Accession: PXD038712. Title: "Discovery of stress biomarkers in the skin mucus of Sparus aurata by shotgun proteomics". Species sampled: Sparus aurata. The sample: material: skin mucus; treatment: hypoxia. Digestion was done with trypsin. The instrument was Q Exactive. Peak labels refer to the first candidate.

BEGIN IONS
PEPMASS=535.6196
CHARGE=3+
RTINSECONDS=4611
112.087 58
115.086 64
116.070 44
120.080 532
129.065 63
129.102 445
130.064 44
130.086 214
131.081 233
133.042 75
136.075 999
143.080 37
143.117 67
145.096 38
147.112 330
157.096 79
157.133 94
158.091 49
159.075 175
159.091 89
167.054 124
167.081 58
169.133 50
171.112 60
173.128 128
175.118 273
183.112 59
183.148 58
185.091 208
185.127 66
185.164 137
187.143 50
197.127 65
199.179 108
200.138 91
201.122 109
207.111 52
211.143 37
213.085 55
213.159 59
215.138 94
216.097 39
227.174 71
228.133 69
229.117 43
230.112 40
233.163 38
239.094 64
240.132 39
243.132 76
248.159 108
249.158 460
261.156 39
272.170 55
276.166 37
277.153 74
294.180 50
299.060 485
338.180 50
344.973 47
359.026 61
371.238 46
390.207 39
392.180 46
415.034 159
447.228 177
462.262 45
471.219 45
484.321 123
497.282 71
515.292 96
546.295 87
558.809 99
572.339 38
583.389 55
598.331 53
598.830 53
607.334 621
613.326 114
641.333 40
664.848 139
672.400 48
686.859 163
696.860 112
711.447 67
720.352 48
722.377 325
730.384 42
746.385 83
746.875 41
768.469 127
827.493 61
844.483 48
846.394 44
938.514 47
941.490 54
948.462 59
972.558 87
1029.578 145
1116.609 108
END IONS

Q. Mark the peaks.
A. 147.11: y1+ +K; 248.16: y2+ +T; 572.34: y5+ +PNL; 972.56: y8+ +PFR; 1029.58: y9+ +G; 515.29: y9++; 1116.61: y10+ +S; 558.81: y10++; 607.33: y11++ +P; 664.85: y12++ +D; 746.39: y13++ +Y; 277.15: b2+ +LY; 392.18: b3+ +D; 129.10: y1-H2O+; 130.09: y1-NH3+; 116.07: y2-NH3++; 598.33: y11-H2O++; 471.22: b4-H2O+; 249.16: a2+; 112.09: R-NH3 immonium; 120.08: F immonium; 136.08: Y immonium; 598.83: y11-H2O++ M+1

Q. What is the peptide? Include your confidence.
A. LYDPSGPFRPNLTK (secure, 99%)

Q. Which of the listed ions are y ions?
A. y1, y2, y5, y8, y9, y10, y11, y12 and y13.